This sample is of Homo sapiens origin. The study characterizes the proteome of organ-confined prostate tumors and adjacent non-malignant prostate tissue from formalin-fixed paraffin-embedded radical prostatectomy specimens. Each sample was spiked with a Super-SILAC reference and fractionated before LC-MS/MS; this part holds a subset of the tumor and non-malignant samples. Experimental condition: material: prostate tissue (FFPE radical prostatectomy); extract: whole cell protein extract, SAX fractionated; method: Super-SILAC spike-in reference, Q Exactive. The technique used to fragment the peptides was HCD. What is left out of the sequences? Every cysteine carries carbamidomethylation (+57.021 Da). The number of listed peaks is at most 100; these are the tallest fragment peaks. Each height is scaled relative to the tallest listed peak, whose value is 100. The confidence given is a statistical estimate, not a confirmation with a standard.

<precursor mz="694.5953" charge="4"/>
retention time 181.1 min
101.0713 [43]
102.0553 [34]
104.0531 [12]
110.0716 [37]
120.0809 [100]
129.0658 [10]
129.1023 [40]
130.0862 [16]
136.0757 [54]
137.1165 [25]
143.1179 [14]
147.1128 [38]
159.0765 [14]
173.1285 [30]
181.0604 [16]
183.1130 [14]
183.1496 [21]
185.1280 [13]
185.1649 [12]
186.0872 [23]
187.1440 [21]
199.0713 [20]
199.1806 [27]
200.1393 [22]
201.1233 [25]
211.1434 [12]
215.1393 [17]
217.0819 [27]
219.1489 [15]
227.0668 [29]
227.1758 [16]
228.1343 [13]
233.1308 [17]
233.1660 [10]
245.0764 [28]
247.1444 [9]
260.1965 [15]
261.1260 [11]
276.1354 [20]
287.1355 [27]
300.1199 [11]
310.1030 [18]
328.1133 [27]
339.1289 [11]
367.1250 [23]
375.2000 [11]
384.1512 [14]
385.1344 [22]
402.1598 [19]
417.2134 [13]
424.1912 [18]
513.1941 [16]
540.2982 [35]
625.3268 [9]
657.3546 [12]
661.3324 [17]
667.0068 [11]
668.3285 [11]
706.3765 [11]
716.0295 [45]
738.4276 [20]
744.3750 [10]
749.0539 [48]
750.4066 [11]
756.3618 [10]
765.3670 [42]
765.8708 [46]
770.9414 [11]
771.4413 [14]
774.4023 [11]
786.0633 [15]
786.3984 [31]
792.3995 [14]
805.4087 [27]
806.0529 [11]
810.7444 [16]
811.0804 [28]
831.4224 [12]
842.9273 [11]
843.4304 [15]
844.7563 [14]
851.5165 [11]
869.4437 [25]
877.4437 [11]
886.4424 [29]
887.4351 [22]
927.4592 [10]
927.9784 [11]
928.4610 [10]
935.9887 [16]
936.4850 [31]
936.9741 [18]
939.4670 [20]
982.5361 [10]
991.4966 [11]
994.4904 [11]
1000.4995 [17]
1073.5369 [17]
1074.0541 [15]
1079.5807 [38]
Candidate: EDTGQVFQVSHSFPHPLYDMSLLK - 0.99
Molecular formula: C126H187N31O38S
Cleavages seen: 17 of 23
Taxon: Homo sapiens
Residues whose order the peaks leave open: E1-D2, G4-Q5, S12-F13, P14-H15, D19-S21
Fragment annotation:
| m/z | ion |
|---|---|
| 101.07 | imm. Q |
| 102.06 | a(1) |
| 104.05 | imm. M |
| 110.07 | imm. H |
| 120.08 | imm. F |
| 129.10 | y(1)-H2O |
| 130.09 | y(1)-NH3 |
| 136.08 | imm. Y |
| 147.11 | y(1) |
| 159.08 | TG internal |
| 173.13 | SL-CO internal |
| 183.11 | SL-H2O internal |
| 183.15 | PL-CO internal |
| 186.09 | GQ internal |
| 187.14 | y(3)^2 |
| 199.18 | LL-CO internal |
| 200.14 | QV-CO internal |
| 201.12 | SL internal |
| 211.14 | PL internal |
| 217.08 | a(2) |
| 219.15 | VF-CO internal |
| 227.07 | b(2)-H2O |
| 227.18 | LL internal |
| 228.13 | QV internal |
| 245.08 | b(2) |
| 247.14 | VF internal |
| 260.20 | y(2) |
| 276.14 | FQ internal |
| 287.14 | TGQ internal |
| 328.11 | b(3)-H2O |
| 375.20 | QVF internal |
| 385.13 | b(4)-H2O |
| 402.16 | DTGQ internal |
| 513.19 | b(5)-H2O |
| 540.30 | y(9)^2 |
| 657.35 | y(11)^2 |
| 667.01 | y(17)^3 |
| 706.38 | y(6) |
| 716.03 | y(18)^3 |
| 749.05 | y(19)^3 |
| 774.40 | y(13)^2 |
| 810.74 | y(21)^3 |
| 811.08 | y(21)^3+i |
| 842.93 | y(14)^2 |
| 843.43 | y(14)^2+i |
| 869.44 | y(7) |
| 877.44 | y(15)-H2O^2 |
| 886.44 | y(15)^2 |
| 927.46 | y(16)-NH3^2 |
| 935.99 | y(16)^2 |
| 936.49 | y(16)^2+i |
| 982.54 | y(8) |
| 991.50 | y(17)-NH3^2 |
| 1073.54 | y(18)^2 |
| 1079.58 | y(9) |